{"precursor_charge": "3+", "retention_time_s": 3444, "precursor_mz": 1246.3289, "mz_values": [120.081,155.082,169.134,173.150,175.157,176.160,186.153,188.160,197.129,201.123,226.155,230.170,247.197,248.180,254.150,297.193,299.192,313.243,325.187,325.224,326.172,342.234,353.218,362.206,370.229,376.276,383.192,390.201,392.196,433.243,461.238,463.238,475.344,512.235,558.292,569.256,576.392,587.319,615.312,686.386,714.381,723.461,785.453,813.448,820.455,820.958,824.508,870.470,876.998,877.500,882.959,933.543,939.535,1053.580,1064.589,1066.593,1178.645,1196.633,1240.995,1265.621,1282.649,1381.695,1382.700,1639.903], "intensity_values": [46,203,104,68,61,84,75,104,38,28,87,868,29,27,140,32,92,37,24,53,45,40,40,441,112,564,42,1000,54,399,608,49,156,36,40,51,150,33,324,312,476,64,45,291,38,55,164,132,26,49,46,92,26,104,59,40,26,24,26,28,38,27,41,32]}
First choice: [TMT6plex]-C[Carbamidomethyl]APGVVGPVEADIDFDIIK[TMT6plex]NDNDTFTVK[TMT6plex] [99%]
Modified residues: a TMT 6/10/11-plex tag on the N-terminus, carbamidomethylation on C1, a TMT 6/10/11-plex tag on K19 and a TMT 6/10/11-plex tag on K28
Chemical formula: C158[13C]12H269N36[15N]3O52S
Cleavages seen: 21 of 27
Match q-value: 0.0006
Protein: Filamin-C (Flnc, Q8VHX6)
Protein's organism: Mus musculus
Precursor neutral mass: 3735.965 Da
Order not shown by the fragments: P8-V9, E10-D12, I13-D14, F15-D16, N20-D21
Peak identities:
mz,ion
120.08,imm(F)
155.08,internal-PG
169.13,internal-PV-28
197.13,internal-PV
201.12,internal-TV
230.17,cleaved tag
254.15,internal-PGV
325.19,internal-APGV
326.17,internal-PVE
353.22,internal-PGVV
362.21,a(1)
376.28,y(1)
383.19,internal-GPVE
390.20,b(1)
433.24,a(2)
461.24,b(2)
475.34,y(2)
512.24,internal-PVEAD
558.29,b(3)
576.39,y(3)
587.32,a(4)
615.31,b(4)
686.39,a(5)
714.38,b(5)
723.46,y(4)
785.45,a(6)
813.45,b(6)
820.46,y(10)(2+)
820.96,y(10)(2+) iso1
824.51,y(5)
870.47,b(7)
877.00,y(11)(2+)
877.50,y(11)(2+) iso1
933.54,y(12)(2+)
939.54,y(6)
1053.58,y(7)
1064.59,y(14)(2+)
1066.59,b(9)
1178.65,y(16)(2+)
1265.62,y(9)-17
1282.65,y(9)
1381.70,b(12)
1382.70,b(12) iso1
1639.90,y(10)

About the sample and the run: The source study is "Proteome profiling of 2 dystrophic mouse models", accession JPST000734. Organism(s): Mus musculus. The sample: strain: C57BL/6 background; material: tibialis anterior muscle; health: mixed: healthy and Duchenne muscular dystrophy models; time: 80 weeks of age; multiplexed genotypes: wild type, mdx, mdx52 (3 mice each); fraction: IEF fraction 18. Digestion of the proteins employed trypsin. Fragmentation was carried out by HCD, with Q Exactive as the instrument.